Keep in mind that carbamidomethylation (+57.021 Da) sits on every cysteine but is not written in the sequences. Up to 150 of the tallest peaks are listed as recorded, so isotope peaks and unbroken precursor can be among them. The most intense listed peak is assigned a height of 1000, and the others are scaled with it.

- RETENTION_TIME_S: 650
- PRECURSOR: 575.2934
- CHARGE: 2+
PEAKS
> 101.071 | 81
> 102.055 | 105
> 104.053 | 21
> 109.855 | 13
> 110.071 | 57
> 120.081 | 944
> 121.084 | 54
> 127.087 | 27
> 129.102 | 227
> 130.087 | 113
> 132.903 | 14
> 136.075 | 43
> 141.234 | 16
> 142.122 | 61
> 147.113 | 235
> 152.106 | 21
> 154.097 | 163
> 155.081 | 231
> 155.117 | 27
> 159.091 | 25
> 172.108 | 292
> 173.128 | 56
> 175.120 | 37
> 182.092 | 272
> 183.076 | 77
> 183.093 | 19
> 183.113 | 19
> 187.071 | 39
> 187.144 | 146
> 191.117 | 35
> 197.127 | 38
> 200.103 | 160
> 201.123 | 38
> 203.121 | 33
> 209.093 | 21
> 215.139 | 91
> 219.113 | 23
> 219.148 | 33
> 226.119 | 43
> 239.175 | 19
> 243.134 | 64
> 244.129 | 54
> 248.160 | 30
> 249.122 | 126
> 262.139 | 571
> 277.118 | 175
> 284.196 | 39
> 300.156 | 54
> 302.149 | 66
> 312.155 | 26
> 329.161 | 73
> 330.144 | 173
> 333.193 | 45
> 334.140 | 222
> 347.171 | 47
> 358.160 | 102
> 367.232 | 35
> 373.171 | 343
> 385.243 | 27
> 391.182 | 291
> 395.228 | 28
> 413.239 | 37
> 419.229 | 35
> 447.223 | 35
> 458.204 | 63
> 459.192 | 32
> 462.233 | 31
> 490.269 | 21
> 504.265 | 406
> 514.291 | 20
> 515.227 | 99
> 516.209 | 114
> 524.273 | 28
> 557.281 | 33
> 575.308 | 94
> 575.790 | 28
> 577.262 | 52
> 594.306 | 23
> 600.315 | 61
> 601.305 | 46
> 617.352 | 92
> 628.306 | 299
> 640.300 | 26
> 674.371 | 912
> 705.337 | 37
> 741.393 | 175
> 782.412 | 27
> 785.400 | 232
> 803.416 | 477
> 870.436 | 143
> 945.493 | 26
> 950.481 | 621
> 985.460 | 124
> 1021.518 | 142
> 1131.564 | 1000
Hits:
1) QAFEGLLEDK - very high
Chemical formula: C51H80N12O18
Calculated mass: 1148.5714 Da
Backbone bonds with an ion: 9 of 9
Precursor neutral mass: 1148.572 Da
Matched peaks:
- immonium F, 120.08
- y6, 674.37
- y8, 950.48
- y2, 262.14
- y7, 803.42
- y4, 504.27
- y3-H2O, 373.17
- b6-H2O, 628.31
- a2, 172.11
- y3, 391.18
- b2-H2O, 182.09
- y1, 147.11
- y7-H2O, 785.40
- y1-H2O, 129.10
- FEG internal, 334.14
- FE internal, 277.12
- b7-H2O, 741.39
- b3-NH3, 330.14
- b2, 200.10
- b8-H2O, 870.44
- y9, 1021.52
- FE-CO internal, 249.12
- b9-H2O, 985.46
- b5-NH3, 516.21
- y1-NH3, 130.09
- immonium E, 102.06
- LED internal, 358.16
- b5-H2O, 515.23
- y5, 617.35
- LE-CO internal, 215.14
- a1, 101.07
- b2-NH3, 183.08
- b3-H2O, 329.16
- LE internal, 243.13
- b4-H2O, 458.20
- y2-H2O, 244.13
- EGL internal, 300.16
- immonium F isotope, 121.08
- b3, 347.17
- GLL internal, 284.20
- EG internal, 187.07
- EGLL internal, 413.24
- FEGL internal, 447.22
- AF-CO internal, 191.12
- AF internal, 219.11
- b2-H2O isotope, 183.09

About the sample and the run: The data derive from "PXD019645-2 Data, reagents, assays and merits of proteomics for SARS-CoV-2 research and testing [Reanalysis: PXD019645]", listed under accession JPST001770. The peptides result from digestion with trypsin. Run on Orbitrap Fusion Lumos.